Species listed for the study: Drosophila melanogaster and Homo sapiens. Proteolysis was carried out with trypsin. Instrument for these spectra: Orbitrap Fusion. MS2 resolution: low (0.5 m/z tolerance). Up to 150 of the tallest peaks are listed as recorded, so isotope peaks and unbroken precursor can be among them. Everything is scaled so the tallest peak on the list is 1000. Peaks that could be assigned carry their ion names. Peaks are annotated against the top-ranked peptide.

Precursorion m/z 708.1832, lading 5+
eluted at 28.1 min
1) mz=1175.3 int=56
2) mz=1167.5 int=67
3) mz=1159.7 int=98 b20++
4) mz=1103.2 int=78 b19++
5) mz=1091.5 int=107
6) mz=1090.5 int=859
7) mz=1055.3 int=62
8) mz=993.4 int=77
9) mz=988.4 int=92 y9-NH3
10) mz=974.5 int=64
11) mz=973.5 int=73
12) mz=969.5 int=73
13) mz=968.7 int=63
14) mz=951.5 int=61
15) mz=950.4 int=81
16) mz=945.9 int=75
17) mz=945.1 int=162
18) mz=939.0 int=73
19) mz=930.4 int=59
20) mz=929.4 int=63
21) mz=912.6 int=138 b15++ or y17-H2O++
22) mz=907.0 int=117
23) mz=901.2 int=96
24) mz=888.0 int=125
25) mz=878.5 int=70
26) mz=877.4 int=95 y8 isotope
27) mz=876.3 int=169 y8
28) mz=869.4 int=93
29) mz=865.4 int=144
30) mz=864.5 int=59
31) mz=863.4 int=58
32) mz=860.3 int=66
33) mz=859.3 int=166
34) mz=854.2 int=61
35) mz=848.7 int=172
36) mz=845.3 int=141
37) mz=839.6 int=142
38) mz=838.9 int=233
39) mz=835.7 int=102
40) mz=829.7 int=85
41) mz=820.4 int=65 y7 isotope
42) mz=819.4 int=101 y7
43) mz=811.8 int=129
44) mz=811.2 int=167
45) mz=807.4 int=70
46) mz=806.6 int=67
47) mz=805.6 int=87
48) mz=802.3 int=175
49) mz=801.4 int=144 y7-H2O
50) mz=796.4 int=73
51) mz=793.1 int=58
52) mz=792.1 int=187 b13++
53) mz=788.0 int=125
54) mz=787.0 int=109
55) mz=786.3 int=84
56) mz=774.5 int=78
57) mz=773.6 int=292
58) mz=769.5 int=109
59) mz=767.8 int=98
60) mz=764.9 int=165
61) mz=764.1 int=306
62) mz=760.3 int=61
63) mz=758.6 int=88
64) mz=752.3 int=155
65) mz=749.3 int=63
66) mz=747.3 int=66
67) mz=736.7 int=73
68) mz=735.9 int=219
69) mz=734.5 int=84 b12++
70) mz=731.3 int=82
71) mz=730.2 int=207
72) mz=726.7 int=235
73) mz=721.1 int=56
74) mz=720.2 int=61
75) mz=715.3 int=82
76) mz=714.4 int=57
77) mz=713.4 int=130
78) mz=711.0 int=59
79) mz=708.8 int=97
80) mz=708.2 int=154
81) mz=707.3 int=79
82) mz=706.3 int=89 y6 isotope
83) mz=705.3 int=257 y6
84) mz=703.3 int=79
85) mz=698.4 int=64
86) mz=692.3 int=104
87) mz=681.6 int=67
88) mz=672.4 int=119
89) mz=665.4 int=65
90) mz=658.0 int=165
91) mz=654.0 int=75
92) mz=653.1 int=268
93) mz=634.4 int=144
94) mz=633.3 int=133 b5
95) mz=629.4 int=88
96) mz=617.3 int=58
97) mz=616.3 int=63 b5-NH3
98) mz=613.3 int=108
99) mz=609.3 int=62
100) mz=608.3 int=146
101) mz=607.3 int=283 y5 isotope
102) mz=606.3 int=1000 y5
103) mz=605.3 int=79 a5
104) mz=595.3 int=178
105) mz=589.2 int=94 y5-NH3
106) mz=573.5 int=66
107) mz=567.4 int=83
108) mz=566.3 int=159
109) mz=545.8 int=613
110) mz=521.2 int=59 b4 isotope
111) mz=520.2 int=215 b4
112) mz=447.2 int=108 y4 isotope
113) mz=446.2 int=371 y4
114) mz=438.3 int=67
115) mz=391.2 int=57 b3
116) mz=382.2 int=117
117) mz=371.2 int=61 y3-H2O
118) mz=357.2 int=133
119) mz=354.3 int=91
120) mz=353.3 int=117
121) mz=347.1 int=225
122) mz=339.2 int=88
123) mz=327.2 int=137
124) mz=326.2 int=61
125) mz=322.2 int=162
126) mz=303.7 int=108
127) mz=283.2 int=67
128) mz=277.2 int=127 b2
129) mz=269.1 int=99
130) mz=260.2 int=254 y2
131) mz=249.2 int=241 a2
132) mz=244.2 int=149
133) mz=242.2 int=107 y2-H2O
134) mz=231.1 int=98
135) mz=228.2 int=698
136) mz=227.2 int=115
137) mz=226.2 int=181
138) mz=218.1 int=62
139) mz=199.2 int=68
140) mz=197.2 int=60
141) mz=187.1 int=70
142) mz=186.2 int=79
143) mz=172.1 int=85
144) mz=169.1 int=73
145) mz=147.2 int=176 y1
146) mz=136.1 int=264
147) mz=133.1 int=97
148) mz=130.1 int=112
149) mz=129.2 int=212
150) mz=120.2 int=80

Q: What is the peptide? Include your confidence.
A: YLNEIKPPVIHYDLKPGNILLTEGNVC[Carbamidomethyl]GEIK
Certainty: 0.99
Also possible: n/a

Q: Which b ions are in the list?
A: b2, b3, b4, b5, b12, b13, b19 and b20.